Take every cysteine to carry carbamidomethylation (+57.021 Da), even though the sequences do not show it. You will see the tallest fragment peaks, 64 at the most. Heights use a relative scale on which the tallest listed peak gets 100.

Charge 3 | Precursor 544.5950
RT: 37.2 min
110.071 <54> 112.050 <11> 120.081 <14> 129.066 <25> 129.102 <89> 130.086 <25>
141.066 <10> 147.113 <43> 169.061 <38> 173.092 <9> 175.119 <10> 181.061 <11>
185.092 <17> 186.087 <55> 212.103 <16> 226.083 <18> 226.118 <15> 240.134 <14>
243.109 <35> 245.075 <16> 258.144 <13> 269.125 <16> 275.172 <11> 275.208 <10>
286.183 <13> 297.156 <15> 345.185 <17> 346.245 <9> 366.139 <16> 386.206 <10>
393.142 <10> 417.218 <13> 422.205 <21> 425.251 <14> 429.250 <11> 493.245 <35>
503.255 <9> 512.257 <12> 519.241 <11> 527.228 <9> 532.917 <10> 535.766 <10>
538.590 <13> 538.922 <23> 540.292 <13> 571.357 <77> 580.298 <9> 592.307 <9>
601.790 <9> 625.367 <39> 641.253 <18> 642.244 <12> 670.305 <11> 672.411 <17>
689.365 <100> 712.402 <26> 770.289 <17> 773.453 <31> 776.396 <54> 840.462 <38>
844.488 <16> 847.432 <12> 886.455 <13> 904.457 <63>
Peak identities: 129.102 is y1-H2O, 130.086 is y1-NH3, 147.113 is y1, 226.083 is b2-NH3, 243.109 is b2, 275.208 is y2, 286.183 is y5++, 297.156 is internal-PQA, 346.245 is y3, 425.251 is internal-PQAK, 538.922 is p-NH3+++, 571.357 is y5, 580.298 is y11++, 641.253 is b6-H2O, 672.411 is y6, 770.289 is b7-H2O, 773.453 is y7, 844.488 is y8
Ranking: {"QNETADEATTPQAKK": "90%"}
Monoisotopic mass: 1630.7798 Da | Cleavages seen: 9 of 14 | Source protein: Nucleolar and coiled-body phosphoprotein 1 (Nolc1, E9Q5C9) | Residues: 591-605 | Precursor neutral mass: 1630.763 Da | Order taken from the database: Q1-N2, E3-T4, A5-E7, P11-Q12
Likely interfering peptide: GQGASPVAM(ox)QK (2+), giving 186.087 is b2, 275.172 is y2, 422.205 is y3, 493.245 is y4, 689.365 is y6, 776.396 is y7, 847.432 is y8, 904.457 is y9

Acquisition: This one is from Mus musculus. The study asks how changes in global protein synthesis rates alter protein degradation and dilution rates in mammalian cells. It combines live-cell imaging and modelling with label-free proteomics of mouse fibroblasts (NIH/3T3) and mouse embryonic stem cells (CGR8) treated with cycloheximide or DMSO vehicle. Proteins were cut into peptides with trypsin. The mass spectrometer used was Orbitrap Exploris 480, with HCD as the fragmentation method.